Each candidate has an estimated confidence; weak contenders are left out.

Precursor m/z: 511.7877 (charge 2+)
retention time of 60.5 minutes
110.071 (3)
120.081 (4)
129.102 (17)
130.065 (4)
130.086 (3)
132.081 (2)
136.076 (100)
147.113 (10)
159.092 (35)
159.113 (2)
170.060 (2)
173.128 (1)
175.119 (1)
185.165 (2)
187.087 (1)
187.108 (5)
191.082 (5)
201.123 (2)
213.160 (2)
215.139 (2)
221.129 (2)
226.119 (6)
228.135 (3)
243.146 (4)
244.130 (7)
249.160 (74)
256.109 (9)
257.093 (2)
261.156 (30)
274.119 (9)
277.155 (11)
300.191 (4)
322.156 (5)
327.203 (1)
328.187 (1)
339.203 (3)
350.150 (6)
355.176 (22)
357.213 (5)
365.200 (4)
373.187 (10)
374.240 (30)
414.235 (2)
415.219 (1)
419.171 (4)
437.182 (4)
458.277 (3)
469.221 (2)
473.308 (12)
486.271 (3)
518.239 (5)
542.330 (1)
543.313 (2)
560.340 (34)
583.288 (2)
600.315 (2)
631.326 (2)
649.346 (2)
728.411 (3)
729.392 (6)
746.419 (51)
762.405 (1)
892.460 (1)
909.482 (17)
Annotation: {"y1+ +K": 147.113, "y2+ +N": 261.156, "y3+ +L": 374.240, "y4+ +V": 473.308, "y5+ +S": 560.340, "y6+ +W": 746.419, "y7+ +Y": 909.482, "b2+ +IY": 277.155, "y1-H2O+": 129.102, "y1-NH3+": 130.086, "y2-H2O+": 243.146, "y2-NH3+": 244.130, "y3-NH3+": 357.213, "y5-H2O+": 542.330, "y5-NH3+": 543.313, "y6-H2O+": 728.411, "y6-NH3+": 729.392, "y6-NH3++": 365.200, "y7-NH3+": 892.460, "b5-H2O+": 631.326, "a2+": 249.160, "internal-SV-CO": 159.113, "internal-VL-CO": 185.165, "internal-SV": 187.108, "internal-VL": 213.160, "internal-LN": 228.135, "internal-WS-H2O": 256.109, "internal-WS": 274.119, "internal-SVL": 300.191, "internal-YW-CO": 322.156, "internal-VLN": 327.203, "internal-YW": 350.150, "internal-WSV-H2O": 355.176, "internal-WSV": 373.187, "internal-SVLN": 414.235, "internal-YWS-H2O": 419.171, "internal-YWS": 437.182, "internal-WSVL": 486.271, "immonium Y": 136.076, "immonium W": 159.092}
Candidates, best first:
1. IYWSVLNK [99%]
PTMs: none | Chemical formula: C50H75N11O12 | Calculated mass: 1021.5597 Da | Matched intensity: 90% | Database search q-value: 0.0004 | Residues the ladder does not order: none

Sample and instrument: For digestion, trypsin was used. Instrument and fragmentation method: Orbitrap Exploris 480, HCD.